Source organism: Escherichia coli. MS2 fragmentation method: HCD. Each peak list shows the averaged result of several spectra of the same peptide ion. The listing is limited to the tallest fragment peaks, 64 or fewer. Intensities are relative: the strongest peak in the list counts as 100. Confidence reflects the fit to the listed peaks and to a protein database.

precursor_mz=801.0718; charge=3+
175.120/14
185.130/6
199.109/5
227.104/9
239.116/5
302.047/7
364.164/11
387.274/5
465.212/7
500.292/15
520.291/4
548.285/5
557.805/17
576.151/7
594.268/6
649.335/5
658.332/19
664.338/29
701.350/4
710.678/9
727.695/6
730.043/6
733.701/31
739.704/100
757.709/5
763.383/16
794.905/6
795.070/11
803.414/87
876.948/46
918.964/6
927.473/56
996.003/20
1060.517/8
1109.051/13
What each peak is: 175.120 y1+ +R | 387.274 y3+ +LV | 500.292 y9++ | 557.805 y10++ +D | 803.414 y15++ | 876.948 y16++ +F | 927.473 y17++ +T | 996.003 y18++ +H | 1060.517 y19++ +E | 1109.051 y20++ +P | 739.704 y20+++ | 763.383 y21+++ +A | 185.130 b2+ +LA | 548.285 b5+ +PEH | 649.335 b6+ +T | 794.905 y15-NH3++ | 918.964 y17-NH3++ | 520.291 a5+ | 795.070 parent-H2O+++ | 199.109 int PE-CO | 227.104 int PE | 239.116 int HT | 364.164 int PEH | 465.212 int PEHT
Possible peptides:
#1 LAPEHTFPAAHDDAQRGAELVR, probability 90%
Mods: none
Chemical formula: C104H161N33O33
Intensity explained: 79%
Bond coverage: 11 of 21